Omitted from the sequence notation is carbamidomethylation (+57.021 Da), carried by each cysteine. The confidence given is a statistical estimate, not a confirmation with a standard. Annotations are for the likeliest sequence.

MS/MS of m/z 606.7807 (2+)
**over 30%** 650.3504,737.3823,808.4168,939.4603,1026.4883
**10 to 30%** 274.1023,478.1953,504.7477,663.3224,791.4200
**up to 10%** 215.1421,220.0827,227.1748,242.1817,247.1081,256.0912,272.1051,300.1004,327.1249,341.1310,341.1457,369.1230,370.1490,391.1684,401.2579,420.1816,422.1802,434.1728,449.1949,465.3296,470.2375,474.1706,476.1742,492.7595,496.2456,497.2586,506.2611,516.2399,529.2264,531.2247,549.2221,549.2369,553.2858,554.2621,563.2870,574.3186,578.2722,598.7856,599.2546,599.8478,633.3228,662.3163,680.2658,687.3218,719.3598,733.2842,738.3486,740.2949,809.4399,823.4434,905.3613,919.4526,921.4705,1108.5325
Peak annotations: 737.3823 -> y6 | 808.4168 -> y7 | 650.3504 -> y5 | 939.4603 -> y8 | 1026.4883 -> y9 | 478.1953 -> internal-SFNE | 274.1023 -> b3 | 504.7477 -> y9-H2O++ | 256.0912 -> b3-H2O | 476.1742 -> b5 | 470.2375 -> y8++ | 633.3228 -> y5-NH3
Putative peptide: DASMASFNELK
Reliability: high, 99%
Alternative assignments: none
PTMs: none
Chemical formula: C51H81N13O19S
Monoisotopic mass: 1211.5492 Da
Precursor error: -2.0 ppm
From protein: Thiol:disulfide interchange protein, hypothetical (BruAb1_1956, Q57AS4)
Protein positions: 183-193
Residues the ladder does not order: D1-A2, F7-K11

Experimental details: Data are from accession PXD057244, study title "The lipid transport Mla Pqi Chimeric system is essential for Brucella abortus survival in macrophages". The sample was sourced from Brucella abortus. Cells lysed with DDM buffer and sonicated; avidin blocking; MpcA-StrepTag affinity purification on MagStrep XT beads; FASP tryptic digestion; LC-MS/MS on a timsTOF Pro. Experimental condition: material: cell lysate; extract: Strep-tag affinity pull-down of MpcA (MagStrep XT beads). The enzyme used for digestion was trypsin. Spectra were acquired on timsTOF Pro.